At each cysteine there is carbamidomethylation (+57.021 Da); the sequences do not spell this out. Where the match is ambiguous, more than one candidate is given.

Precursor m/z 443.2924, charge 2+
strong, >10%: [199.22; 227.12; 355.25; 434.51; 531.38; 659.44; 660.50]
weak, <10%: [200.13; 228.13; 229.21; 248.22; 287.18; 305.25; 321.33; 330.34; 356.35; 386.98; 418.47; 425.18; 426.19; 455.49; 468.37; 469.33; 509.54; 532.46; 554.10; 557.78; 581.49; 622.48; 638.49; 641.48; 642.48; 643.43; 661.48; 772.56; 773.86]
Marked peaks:
* 248.22 = y2 +TK
* 305.25 = y3 +G
* 531.38 = y5 +LL
* 659.44 = y6 +Q
* 330.34 = y6²⁺
* 772.56 = y7 +I
* 386.98 = y7²⁺
* 227.12 = b2 +LI
* 355.25 = b3 +Q
* 468.37 = b4 +L
* 581.49 = b5 +L
* 638.49 = b6 +G
* 641.48 = y6-H2O
* 642.48 = y6-NH3
* 321.33 = y6-H2O²⁺
* 199.22 = a2
* 434.51 = parent-H2O²⁺
* 356.35 = b3+i
* 532.46 = y5+i
* 643.43 = y6-NH3+i
* 660.50 = y6+i
Rank 1: LIQLLGTK
Estimated confidence: 0.99
Molecular formula: C41H76N10O11 | Theoretical neutral mass: 884.5695 Da | Precursor error: +0.8 ppm | Precursor neutral mass: 884.570 Da

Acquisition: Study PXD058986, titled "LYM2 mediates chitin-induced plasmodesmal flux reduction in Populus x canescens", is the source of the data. Species: Populus tremula x Populus alba. Digest: trypsin. Instrument of acquisition: LTQ Orbitrap Velos. Fragment masses are of low resolution, good to about 0.5 m/z.